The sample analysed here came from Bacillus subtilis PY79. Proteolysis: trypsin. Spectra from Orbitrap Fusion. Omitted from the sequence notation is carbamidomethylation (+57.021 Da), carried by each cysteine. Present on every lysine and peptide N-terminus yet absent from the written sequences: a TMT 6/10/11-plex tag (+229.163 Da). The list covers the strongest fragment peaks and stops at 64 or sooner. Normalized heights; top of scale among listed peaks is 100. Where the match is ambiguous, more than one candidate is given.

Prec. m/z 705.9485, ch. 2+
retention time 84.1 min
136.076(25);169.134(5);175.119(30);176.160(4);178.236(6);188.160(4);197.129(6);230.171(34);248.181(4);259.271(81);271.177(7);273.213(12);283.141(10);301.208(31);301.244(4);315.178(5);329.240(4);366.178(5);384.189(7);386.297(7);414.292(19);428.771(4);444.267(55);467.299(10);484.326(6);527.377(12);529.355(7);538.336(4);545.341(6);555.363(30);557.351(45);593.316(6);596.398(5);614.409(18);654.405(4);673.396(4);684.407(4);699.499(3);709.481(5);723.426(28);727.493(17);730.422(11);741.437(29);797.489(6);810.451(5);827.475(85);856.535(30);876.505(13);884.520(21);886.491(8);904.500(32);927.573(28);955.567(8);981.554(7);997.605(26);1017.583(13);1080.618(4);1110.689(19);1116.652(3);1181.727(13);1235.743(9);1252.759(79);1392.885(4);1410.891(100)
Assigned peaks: 175.119: y1, 230.171: tag ion, 271.177: y2-NH3, 273.213: a1, 301.208: b1, 386.297: a2, 414.292: b2, 467.299: y4-NH3, 484.326: y4, 527.377: b3, 538.336: y5-NH3, 555.363: y5, 596.398: b4-H2O, 614.409: b4, 684.407: y6, 699.499: a5, 709.481: b5-H2O, 727.493: b5, 797.489: y7, 856.535: b6, 884.520: y8, 927.573: b7, 997.605: y9, 1110.689: y10, 1410.891: parent
Best candidate: AILSLEAPVLR, 99%
Mods: only the fixed ones
Elemental formula: C62[13C]4H116N15[15N]O17
Error: +1.1 ppm
Cleavages seen: 8 of 10
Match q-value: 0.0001
Species: Bacillus subtilis
Residues whose order the peaks leave open: P8-L10